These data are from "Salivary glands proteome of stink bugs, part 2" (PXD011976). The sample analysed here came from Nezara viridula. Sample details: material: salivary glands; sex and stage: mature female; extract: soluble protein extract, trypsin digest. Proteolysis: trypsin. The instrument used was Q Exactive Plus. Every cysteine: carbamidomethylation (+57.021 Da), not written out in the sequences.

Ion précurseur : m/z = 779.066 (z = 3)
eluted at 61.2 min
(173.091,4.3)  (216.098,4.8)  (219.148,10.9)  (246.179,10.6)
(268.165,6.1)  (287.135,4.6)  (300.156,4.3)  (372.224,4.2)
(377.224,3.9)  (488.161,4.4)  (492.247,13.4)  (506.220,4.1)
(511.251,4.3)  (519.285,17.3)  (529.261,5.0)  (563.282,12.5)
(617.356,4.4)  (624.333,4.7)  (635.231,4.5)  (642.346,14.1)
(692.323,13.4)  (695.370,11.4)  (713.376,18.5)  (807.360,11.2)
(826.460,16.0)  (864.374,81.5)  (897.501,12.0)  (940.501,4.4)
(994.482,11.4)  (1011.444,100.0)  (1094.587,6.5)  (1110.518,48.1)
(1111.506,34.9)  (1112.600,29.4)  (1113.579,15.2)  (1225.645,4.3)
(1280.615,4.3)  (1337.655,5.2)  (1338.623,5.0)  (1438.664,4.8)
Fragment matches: 1011.444 y9, 864.374 y8, 1110.518 y10, 1112.600 b12, 713.376 b7, 826.460 b8, 642.346 b6, 692.323 y6, 492.247 y4, 563.282 y5, 897.501 b9, 695.370 b7-H2O, 807.360 y7, 246.179 y2, 1094.587 b12-H2O, 268.165 b3-H2O, 1337.655 y13, 529.261 b5, 1438.664 y14, 216.098 internal TGG, 624.333 b6-H2O, 287.135 internal ATGG, 173.091 b2, 300.156 internal DIA, 511.251 b5-H2O, 1280.615 y12, 506.220 y9²⁺, 377.224 y3
Possible peptides:
#1 ATLQDIAIATGGIVFGDEADMVK, probability 0.99
Modified residues: none | Formula: C102H167N25O35S | Intensity explained: 79% | Protein match: Heat shock protein 60 (NEZAVI_LOCUS5599, A0A9P0EHF6) | Residues: 307-329 | Observed mass: 2334.176 Da | Order taken from the database: A1-T2, L3-D5, V22-K23